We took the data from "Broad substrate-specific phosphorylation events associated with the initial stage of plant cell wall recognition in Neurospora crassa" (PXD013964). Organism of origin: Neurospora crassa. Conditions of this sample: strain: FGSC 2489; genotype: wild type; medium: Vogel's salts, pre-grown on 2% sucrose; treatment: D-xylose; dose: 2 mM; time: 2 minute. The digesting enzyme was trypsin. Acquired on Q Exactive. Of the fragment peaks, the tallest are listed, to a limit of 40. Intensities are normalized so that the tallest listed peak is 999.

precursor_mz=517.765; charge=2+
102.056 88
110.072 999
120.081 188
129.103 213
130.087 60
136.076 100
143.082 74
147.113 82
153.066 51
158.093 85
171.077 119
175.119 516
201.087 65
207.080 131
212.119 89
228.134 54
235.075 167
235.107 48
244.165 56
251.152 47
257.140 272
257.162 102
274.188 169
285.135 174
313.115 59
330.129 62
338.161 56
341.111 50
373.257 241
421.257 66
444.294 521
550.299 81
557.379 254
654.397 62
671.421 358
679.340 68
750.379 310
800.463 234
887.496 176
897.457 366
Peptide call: M(+15.99)SENLAVVR (90%)
Mods: oxidation on M1; Calculated mass: 1033.5226 Da; Matched intensity: 47%; Bonds covered: 8 of 8; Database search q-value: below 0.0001; Protein's organism: Neurospora crassa; Order not shown by the fragments: none
Assigned peaks:
m/z 444.29: y4
m/z 175.12: y1
m/z 671.42: y6
m/z 557.38: y5
m/z 373.26: y3
m/z 800.46: y7
m/z 887.50: y8
m/z 274.19: y2
m/z 235.08: b2
m/z 207.08: a2
m/z 171.08: b2-CH4SO
m/z 257.16: y2-NH3
m/z 102.06: Imm-E
m/z 158.09: y1-NH3
m/z 654.40: y6-NH3
m/z 228.13: internal NL